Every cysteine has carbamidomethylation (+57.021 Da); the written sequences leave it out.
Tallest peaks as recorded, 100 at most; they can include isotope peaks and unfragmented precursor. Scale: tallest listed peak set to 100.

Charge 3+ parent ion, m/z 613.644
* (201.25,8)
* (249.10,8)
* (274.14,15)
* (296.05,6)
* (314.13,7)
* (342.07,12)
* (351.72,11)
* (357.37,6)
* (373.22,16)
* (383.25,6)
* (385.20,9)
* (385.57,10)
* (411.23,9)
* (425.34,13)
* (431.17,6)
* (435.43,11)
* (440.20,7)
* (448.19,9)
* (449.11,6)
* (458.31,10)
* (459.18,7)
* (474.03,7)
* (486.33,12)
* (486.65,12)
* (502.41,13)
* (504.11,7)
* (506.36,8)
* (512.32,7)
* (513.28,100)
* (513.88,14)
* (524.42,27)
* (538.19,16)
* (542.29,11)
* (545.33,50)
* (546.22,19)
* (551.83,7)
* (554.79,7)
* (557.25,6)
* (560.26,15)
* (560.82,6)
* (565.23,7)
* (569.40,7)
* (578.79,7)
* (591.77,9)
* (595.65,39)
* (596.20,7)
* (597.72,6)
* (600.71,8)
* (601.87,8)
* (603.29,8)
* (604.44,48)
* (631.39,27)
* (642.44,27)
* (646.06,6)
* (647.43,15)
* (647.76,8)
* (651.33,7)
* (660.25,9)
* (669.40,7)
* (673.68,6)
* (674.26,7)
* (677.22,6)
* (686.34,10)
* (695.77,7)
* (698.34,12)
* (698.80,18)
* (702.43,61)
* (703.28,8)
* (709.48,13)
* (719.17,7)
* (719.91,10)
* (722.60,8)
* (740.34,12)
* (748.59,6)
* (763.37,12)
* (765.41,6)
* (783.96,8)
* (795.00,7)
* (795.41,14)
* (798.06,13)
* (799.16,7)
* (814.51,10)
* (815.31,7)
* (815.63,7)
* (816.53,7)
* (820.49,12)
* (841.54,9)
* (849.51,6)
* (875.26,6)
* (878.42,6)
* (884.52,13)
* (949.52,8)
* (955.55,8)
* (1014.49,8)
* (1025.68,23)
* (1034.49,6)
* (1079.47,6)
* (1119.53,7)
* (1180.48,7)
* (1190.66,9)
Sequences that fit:
1) EAIELAHEPFAEEVVR	99%
Backbone bonds with an ion: 11 of 15 | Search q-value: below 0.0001 | From protein: Uncharacterized protein (AB1Y20_015629, A0AB34JXP2) | Precursor neutral mass: 1837.910 Da
Matched peaks: 274.14 y2 | 373.22 y3 | 502.41 y4 | 631.39 y5 | 702.43 y6 | 351.72 y6^2 | 849.51 y7 | 474.03 y8^2 | 642.44 y11^2 | 698.80 y12^2 | 763.37 y13^2 | 201.25 b2 | 314.13 b3 | 569.40 b10^2 | 604.44 b11^2 | 669.40 b12^2 | 1190.66 b11-18 | 595.65 b11-18^2 | 425.34 b4-18 or y7^2 | 538.19 y9^2 or b5-18 | 703.28 y6 iso1

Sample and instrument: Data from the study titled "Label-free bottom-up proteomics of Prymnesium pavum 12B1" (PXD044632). Sample from Prymnesium parvum. Sample conditions: strain: 12B1; material: lyophilized cell pellet; extract: tryptic peptides (urea/SDS lysate). Proteolytic enzyme: trypsin. Acquisition: CID on Orbitrap Fusion. Expect fragment mass errors of up to 0.5 m/z.